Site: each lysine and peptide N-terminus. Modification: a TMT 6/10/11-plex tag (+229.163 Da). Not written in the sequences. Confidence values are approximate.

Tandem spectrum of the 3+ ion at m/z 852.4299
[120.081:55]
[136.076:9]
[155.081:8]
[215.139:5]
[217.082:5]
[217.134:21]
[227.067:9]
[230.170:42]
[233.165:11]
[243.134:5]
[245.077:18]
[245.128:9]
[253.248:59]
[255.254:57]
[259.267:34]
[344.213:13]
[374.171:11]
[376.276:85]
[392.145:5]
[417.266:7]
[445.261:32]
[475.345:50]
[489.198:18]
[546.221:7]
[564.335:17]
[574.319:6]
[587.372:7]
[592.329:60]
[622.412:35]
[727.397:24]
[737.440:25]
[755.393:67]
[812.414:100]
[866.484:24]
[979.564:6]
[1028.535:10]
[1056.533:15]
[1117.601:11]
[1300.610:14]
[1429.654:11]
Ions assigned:
- y1, 376.276
- y2, 475.345
- y3, 622.412
- y4, 737.440
- y5, 866.484
- y6, 979.564
- b1, 344.213
- b2, 445.261
- b3, 592.329
- b4, 755.393
- b5, 812.414
- b7, 1056.533
- b9, 1300.610
- b10, 1429.654
- b3-H2O, 574.319
- a2, 417.266
- a3, 564.335
- a4, 727.397
- a7, 1028.535
- int. GP, 155.081
- int. LE-CO, 215.139
- int. ED-CO, 217.082
- int. PF-CO, 217.134
- int. ED-H2O, 227.067
- int. LE, 243.134
- int. ED, 245.077
- int. PF, 245.128
- int. PFE, 374.171
- int. FED, 392.145
- int. PFED, 489.198
- Imm-F, 120.081
- Imm-Y, 136.076
- tag ion, 230.170
Shortlist:
#1 NTFYGPFEDEFLEDFVK (confidence 99%)
Chemical formula: C116[13C]8H173N21[15N]2O35 | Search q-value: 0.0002 | Protein match: Protein disulfide-isomerase 5-2 (KIW84_065079, A0A9D4WEF3) | Protein positions: 215-231 | Organism: Pisum sativum | Residues whose order the peaks leave open: P6-F7, E8-D9

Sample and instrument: The sample was sourced from Lathyrus oleraceus subsp. oleraceus. Recorded for this sample: material: seed protein isolate. Proteolysis was carried out with trypsin. Run on Q Exactive.